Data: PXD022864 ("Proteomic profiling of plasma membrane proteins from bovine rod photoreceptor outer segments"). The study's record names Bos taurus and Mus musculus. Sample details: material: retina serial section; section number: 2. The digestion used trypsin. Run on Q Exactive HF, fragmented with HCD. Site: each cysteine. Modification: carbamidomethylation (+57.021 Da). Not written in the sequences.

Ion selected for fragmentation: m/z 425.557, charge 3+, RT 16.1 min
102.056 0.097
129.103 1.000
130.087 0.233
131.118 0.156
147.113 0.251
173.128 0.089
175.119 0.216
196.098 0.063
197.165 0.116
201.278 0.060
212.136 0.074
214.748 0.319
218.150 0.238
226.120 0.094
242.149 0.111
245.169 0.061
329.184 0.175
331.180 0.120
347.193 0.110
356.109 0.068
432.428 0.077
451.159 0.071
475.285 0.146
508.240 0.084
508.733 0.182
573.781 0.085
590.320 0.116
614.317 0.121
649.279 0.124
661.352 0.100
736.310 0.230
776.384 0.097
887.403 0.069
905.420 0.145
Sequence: KLQEDADKEAK
Chance of being right: 99%
Chemical formula: C53H91N15O21; Calculated mass: 1273.6514 Da; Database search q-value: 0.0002; Neutral mass: 1273.649 Da
Peak assignments: 102.06 = imm. E, 129.10 = y1-H2O, 130.09 = y1-NH3, 147.11 = y1, 218.15 = y2, 242.15 = internal LQ, 329.18 = y3-H2O, 331.18 = y6^2, 347.19 = y3, 475.29 = y4, 508.24 = y9-H2O^2, 508.73 = y9-NH3^2, 573.78 = y10^2, 590.32 = y5, 614.32 = b5, 661.35 = y6, 776.38 = y7, 887.40 = y8-H2O, 905.42 = y8